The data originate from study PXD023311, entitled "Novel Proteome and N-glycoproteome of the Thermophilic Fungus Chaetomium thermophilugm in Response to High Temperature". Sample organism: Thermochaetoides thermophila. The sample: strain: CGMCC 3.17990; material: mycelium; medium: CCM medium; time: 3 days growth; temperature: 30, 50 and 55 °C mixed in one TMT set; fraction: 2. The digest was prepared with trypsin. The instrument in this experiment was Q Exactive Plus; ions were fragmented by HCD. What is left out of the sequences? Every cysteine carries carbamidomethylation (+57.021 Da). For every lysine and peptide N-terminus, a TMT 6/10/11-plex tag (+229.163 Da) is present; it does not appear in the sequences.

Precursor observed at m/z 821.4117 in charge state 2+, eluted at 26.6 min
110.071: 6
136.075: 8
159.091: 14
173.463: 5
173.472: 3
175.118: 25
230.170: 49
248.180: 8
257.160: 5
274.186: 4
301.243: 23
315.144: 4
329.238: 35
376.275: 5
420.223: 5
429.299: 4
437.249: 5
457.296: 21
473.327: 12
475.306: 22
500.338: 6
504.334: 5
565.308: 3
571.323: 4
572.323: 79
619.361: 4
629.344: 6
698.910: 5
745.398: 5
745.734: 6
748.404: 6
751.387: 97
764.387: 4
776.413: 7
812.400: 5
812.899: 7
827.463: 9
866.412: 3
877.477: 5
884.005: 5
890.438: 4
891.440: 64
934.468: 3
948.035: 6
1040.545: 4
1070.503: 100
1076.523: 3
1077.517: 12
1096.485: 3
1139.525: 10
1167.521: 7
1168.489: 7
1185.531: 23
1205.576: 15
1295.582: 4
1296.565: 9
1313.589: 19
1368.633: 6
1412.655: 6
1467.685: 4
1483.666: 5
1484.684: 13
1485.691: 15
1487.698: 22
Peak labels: y1 +R (175.118) | y2 +V (274.186) | y3 +Y (437.249) | y4 +Q (565.308) | y5 +W (751.387) | y6 +D (866.412) | y8 +GF (1070.503) | y9 +N[Deamidated] (1185.531) | y10 +Q (1313.589) | b1 +V (329.238) | b2 +Q (457.296) | b3 +N[Deamidated] (572.323) | b4 +G (629.344) | b5 +F (776.413) | b6 +D (891.440) | b7 +W (1077.517) | b8 +Q (1205.576) | b9 +Y (1368.633) | y2-NH3 (257.160) | y3-NH3 (420.223) | y9-H2O (1167.521) | y10-H2O (1295.582) | y10-NH3 (1296.565) | a1 (301.243) | a2 (429.299) | p-H2O^2 (812.400) | p-NH3^2 (812.899) | internal WQ (315.144) | Imm-Y (136.075) | Imm-W (159.091) | whole tag (230.170)
First choice: VQN[Deamidated]GFDWQYVR
Assignment confidence: very high, 99%
Elemental formula: C73[13C]4H109N18[15N]O21; Calculated mass: 1640.8150 Da; Error: -3.7 ppm; Source protein: lytic cellulose monooxygenase (C4-dehydrogenating) (CTHT_0007530, G0RYQ6); Location: 25-35; Organism: Chaetomium thermophilum; Precursor neutral mass: 1640.809 Da